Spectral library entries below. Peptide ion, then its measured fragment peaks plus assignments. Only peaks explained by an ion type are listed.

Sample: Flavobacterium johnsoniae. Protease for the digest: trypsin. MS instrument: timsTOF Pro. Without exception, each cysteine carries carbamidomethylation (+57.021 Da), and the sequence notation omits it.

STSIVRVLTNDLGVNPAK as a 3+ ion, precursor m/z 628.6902
315.207, 51 = y3
585.335, 375 = y6
622.695, 74 = p-H2O+++
623.015, 72 = p-NH3+++
641.365, 171 = b12-H2O++
698.416, 333 = y7
748.437, 363 = y14++
804.973, 123 = y15++
813.446, 76 = y8
927.486, 148 = y9
939.571, 82 = b9-H2O
1695.978, 999 = y16
Reliability: high

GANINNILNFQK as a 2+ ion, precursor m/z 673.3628
470.239, 189 = b5
519.254, 401 = y4-NH3
536.282, 711 = y4
584.270, 132 = b6
649.365, 856 = y5
762.459, 316 = y6
876.495, 799 = y7
973.507, 417 = y8-NH3
990.538, 999 = y8
1103.614, 182 = y9
Reliability: high